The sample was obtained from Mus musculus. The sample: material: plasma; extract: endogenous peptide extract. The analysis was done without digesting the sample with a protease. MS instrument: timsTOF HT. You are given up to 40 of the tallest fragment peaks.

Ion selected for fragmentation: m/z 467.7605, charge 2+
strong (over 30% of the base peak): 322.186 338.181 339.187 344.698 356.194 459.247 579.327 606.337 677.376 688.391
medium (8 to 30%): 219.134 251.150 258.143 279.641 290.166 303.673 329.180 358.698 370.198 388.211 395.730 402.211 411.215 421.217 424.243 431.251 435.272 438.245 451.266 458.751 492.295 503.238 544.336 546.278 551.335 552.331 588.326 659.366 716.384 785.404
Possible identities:
1. SGLAHLHSL, 0.99
Mods: none
Molecular formula: C41H67N13O12
Precursor error: +3.5 ppm
Cleavages seen: 7 of 8
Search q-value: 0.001
Precursor neutral mass: 933.506 Da
Peak identities: 219.134 y2, 251.150 int(HL), 258.143 b3, 290.166 b6++, 303.673 y5++, 322.186 int(LAH), 329.180 b4, 338.181 y3-H2O, 339.187 y6++, 356.194 y3, 358.698 b7++, 388.211 int(HLH), 395.730 y7++, 402.211 b8++, 424.243 y8++, 435.272 int(LAHL), 451.266 y4-H2O, 458.751 prec-H2O++, 459.247 prec-NH3++, 579.327 b6, 588.326 y5-H2O, 606.337 y5, 659.366 y6-H2O, 677.376 y6, 688.391 a7, 716.384 b7, 785.404 b8-H2O